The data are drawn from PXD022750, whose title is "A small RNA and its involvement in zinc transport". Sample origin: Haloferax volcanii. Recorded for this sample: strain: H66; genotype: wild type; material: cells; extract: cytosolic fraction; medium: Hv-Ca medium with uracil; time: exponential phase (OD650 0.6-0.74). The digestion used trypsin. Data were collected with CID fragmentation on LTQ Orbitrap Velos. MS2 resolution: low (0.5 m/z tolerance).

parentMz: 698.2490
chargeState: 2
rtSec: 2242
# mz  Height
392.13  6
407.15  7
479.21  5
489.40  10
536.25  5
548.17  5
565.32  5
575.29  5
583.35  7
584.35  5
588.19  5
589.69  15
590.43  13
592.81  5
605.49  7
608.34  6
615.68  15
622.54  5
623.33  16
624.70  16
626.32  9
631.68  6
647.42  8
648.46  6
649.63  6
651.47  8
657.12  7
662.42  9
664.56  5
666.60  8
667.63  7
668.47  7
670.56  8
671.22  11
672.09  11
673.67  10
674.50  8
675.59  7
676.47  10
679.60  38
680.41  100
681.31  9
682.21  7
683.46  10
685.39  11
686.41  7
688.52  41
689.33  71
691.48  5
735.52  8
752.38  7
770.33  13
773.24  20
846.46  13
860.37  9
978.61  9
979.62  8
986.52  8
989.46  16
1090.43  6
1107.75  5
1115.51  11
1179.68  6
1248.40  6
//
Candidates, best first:
- DM[Oxidation]ESM[Oxidation]FSETGTE, 0.99
Share of listed intensity explained: 29%
From protein: DUF4013 domain-containing protein (JK351_16215, A0A8T5CSR8)
Observed mass: 1394.483 Da
Residues the ladder does not order: D1-E3, G10-T11
Annotation: 689.33 is prec-H2O^2+; 773.24 is b6; 989.46 is b8; 623.33 is y6; 770.33 is y7; 1115.51 is y10-H2O; 626.32 is b5; 860.37 is b7; 986.52 is y9-H2O; 752.38 is y7-H2O; 407.15 is y4; 1090.43 is b9; 392.13 is b3; 1248.40 is b11; 608.34 is b5-H2O; 479.21 is b4; 536.25 is y5